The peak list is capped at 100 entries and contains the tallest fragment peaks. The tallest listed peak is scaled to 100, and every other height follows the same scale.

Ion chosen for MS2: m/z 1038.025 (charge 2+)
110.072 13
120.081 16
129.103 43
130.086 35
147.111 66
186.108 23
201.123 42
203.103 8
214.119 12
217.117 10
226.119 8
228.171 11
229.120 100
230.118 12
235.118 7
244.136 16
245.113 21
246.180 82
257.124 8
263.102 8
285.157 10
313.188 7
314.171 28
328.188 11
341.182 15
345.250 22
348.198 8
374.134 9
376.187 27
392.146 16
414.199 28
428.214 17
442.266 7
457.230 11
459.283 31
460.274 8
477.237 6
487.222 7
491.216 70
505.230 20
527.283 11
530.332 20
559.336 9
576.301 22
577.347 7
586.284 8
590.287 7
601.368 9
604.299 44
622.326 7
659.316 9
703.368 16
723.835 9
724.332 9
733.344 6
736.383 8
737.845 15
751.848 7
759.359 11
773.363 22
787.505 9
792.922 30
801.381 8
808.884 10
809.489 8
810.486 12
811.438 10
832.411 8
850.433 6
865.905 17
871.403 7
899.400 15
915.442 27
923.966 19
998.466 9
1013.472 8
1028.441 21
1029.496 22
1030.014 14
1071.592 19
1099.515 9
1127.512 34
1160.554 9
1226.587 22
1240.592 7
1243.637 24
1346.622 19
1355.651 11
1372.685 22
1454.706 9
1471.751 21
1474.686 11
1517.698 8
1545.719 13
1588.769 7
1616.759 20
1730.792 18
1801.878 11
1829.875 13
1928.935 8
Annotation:
- imm F, 120.081
- y_1-H2O+, 129.103
- y_1-NH3+, 130.086
- y_1+, 147.111
- a_2+, 201.123
- int NV, 214.119
- y_2-H2O+, 228.171
- b_2+, 229.120
- y_2+, 246.180
- int AAN, 257.124
- int FD, 263.102
- int ANV, 285.157
- int NVV, 313.188
- int DIV, 328.188
- y_3+, 345.250
- int EFD-H2O, 374.134
- b_3+, 376.187
- int EFD, 392.146
- y_4-NH3+, 442.266
- int DIVE, 457.230
- b_4+, 491.216
- int EFDI, 505.230
- y_5+, 530.332
- a_5+, 576.301
- b_5-H2O+, 586.284
- y_6+, 601.368
- b_5+, 604.299
- y_12++, 622.326
- b_6+, 703.368
- y_14++, 736.383
- b_13++, 737.845
- b_14++, 773.363
- y_15++, 792.922
- b_15++, 808.884
- b_7+, 832.411
- y_16++, 850.433
- b_16++, 865.905
- b_17++, 915.442
- y_17++, 923.966
- y_10+, 1071.592
- b_10+, 1160.554
- y_12+, 1243.637
- b_12+, 1346.622
- y_13-NH3+, 1355.651
- y_13+, 1372.685
- y_14+, 1471.751
- b_13+, 1474.686
- b_14+, 1545.719
- a_15+, 1588.769
- b_15+, 1616.759
- b_16+, 1730.792
- a_17+, 1801.878
- b_17+, 1829.875
- b_18+, 1928.935
What it could be: {"VEFDIVEGDRGEQAANVVK": 0.99}
Modified residues: none; Elemental formula: C89H143N25O32; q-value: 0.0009; Protein: Cold shock protein CspA (cspC, O33592); Location: 47-65; Taxon: Staphylococcus aureus; Neutral mass: 2074.035 Da

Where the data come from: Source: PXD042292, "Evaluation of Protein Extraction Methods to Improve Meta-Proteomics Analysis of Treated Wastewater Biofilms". For digestion, trypsin was used. The instrument in this experiment was Q Exactive HF.